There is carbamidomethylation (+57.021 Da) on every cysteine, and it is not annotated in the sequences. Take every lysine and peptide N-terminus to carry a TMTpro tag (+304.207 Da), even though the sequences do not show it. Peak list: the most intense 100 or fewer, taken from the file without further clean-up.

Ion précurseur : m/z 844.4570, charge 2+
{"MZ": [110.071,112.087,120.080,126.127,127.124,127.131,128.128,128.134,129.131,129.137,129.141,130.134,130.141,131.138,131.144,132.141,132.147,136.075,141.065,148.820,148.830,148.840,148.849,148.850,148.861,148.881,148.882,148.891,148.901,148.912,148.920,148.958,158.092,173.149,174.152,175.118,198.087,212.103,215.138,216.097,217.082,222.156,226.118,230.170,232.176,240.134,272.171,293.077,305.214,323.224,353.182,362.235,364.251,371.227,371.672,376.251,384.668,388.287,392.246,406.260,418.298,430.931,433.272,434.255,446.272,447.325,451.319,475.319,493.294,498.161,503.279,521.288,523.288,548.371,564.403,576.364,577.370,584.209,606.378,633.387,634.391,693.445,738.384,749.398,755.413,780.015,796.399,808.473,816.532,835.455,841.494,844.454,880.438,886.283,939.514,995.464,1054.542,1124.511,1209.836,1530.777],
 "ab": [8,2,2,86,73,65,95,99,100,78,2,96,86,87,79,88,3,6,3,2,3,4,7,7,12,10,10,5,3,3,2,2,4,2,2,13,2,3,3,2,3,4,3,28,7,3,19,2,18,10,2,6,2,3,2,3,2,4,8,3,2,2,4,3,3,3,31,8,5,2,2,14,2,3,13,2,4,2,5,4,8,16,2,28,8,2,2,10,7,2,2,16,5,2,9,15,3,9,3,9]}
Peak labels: 451.319 y1 +K, 564.403 y2 +I, 693.445 y3 +E, 808.473 y4 +N[+0.9840], 939.514 y5 +M, 1054.542 y6 +D, 392.246 b1 +S, 521.288 b2 +E, 749.398 b4 +ID, 880.438 b5 +M, 995.464 b6 +N[+0.9840], 1124.511 b7 +E, 503.279 b2-H2O, 364.251 a1, 493.294 a2, 606.378 a3, 835.455 precursor-H2O++, 844.454 precursor++, 305.214 tag ion, 126.127 tag reporter, 127.124 tag reporter, 127.131 tag reporter, 128.128 tag reporter, 128.134 tag reporter, 129.131 tag reporter, 129.137 tag reporter, 129.141 tag reporter, 130.134 tag reporter, 130.141 tag reporter, 131.138 tag reporter, 131.144 tag reporter, 132.141 tag reporter, 132.147 tag reporter
Possible sequences:
#1 SEIDMN[+0.9840]EIK	99%
PTMs: deamidation on N6; Elemental formula: C60[13C]14H124N12[15N]4O25S; Calculated mass: 1686.8995 Da; Precursor error: -0.1 ppm; Cleavages seen: 8 of 8; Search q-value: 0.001; Species: Mus musculus

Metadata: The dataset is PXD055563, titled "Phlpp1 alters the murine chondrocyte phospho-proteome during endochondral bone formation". This one is from Mus musculus. Sample details: material: chondrocytes; extract: total protein (unenriched); fraction: 02. The digesting enzyme was trypsin. The instrument was Orbitrap Fusion Lumos.